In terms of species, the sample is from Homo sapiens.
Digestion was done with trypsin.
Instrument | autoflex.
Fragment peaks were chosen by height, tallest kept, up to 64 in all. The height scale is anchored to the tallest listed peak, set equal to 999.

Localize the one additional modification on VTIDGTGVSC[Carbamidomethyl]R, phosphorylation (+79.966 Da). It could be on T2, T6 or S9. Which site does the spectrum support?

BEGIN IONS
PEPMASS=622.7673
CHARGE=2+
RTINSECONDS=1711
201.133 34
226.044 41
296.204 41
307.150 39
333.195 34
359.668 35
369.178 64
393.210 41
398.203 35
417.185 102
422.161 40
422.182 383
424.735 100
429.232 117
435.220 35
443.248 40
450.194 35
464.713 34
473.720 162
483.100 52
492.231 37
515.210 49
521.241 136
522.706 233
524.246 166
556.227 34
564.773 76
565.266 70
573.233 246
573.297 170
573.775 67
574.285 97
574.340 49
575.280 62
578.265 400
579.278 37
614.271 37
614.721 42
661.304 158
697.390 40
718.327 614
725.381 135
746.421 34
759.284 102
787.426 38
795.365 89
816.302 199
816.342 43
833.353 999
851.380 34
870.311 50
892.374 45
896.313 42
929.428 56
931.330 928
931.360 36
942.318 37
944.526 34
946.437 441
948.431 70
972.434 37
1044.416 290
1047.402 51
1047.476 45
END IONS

A fit to y3 at 422.182, y4 at 521.241 and y5 at 578.265 is obtained with T6 and not with S9. The assignment to T6 agrees with y9^2 at 522.706, y8 at 931.330 and y9 at 1044.416, while the assignment to T2 does not. VTIDGT[Phospho]GVSC[Carbamidomethyl]R, modified at T6.

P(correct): 99%
Fragment ions:
y7-H3PO4^2	359.668
y8-H3PO4^2	417.185
y3	422.182
b4	429.232
y9-H3PO4^2	473.720
y4	521.241
y9^2	522.706
y10-H3PO4^2	524.246
y10^2	573.233
precursor-H3PO4^2	573.775
y5	578.265
y6-H3PO4	661.304
y7-H3PO4	718.327
b8-H3PO4	725.381
y6	759.284
y7	816.302
y8-H3PO4	833.353
b9-H2O	892.374
y8	931.330
y9-H3PO4	946.437
b10-H3PO4	972.434
y9	1044.416
y10-H3PO4	1047.476